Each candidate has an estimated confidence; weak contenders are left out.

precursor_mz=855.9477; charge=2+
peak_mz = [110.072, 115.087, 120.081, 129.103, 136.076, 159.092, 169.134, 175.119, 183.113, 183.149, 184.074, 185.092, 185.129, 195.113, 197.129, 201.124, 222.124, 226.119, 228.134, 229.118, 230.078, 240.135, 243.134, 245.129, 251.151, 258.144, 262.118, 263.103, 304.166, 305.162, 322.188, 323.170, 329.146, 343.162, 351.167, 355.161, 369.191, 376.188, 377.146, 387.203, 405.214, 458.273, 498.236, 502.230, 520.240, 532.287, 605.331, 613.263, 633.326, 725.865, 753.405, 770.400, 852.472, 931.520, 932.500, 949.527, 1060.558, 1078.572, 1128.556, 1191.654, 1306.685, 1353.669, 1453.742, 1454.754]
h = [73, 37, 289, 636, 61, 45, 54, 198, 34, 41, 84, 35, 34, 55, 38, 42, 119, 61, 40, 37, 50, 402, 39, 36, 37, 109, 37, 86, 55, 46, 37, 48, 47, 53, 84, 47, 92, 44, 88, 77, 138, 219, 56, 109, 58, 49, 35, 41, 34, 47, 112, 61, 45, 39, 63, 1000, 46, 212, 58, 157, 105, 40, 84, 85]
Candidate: EKFDLEPVGFNLFR, 0.99
Molecular formula: C81H119N19O22 | Theoretical neutral mass: 1709.8777 Da | Explained intensity: 62% | Cleavages seen: 9 of 13 | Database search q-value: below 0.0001 | Protein match: Large ribosomal subunit protein mL38 (mrpl35, Q7RXV8) | Residues: 376-389 | Taxon: Neurospora crassa | Measured neutral mass: 1709.881 Da | Residues the ladder does not order: E1-K2, G9-L12
Annotated peaks:
* 120.081 = Imm-F
* 169.134 = internal PV-CO
* 175.119 = y1
* 197.129 = internal PV
* 201.124 = internal DL-CO
* 228.134 = internal NL
* 229.118 = internal DL
* 240.135 = b2-H2O
* 243.134 = internal LE
* 258.144 = b2
* 262.118 = internal FN
* 263.103 = internal FD
* 304.166 = internal VGF
* 305.162 = y2-NH3
* 322.188 = y2
* 376.188 = internal FDL
* 387.203 = b3-H2O
* 405.214 = b3
* 502.230 = b4-H2O
* 520.240 = b4
* 532.287 = y4-NH3
* 605.331 = a5
* 633.326 = b5
* 753.405 = y6
* 852.472 = y7
* 932.500 = y8-NH3
* 949.527 = y8
* 1060.558 = y9-H2O
* 1078.572 = y9
* 1191.654 = y10
* 1306.685 = y11
* 1453.742 = y12
* 1454.754 = y12+i

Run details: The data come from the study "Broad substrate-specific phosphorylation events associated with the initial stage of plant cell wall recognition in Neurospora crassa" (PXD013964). The sample was sourced from Neurospora crassa. Sample details: strain: FGSC 2489; genotype: wild type; medium: Vogel's salts, pre-grown on 2% sucrose; treatment: D-galacturonic acid + L-rhamnose; dose: 1 mM each; time: 2 minute. Digestion enzyme: trypsin. The instrument was Q Exactive.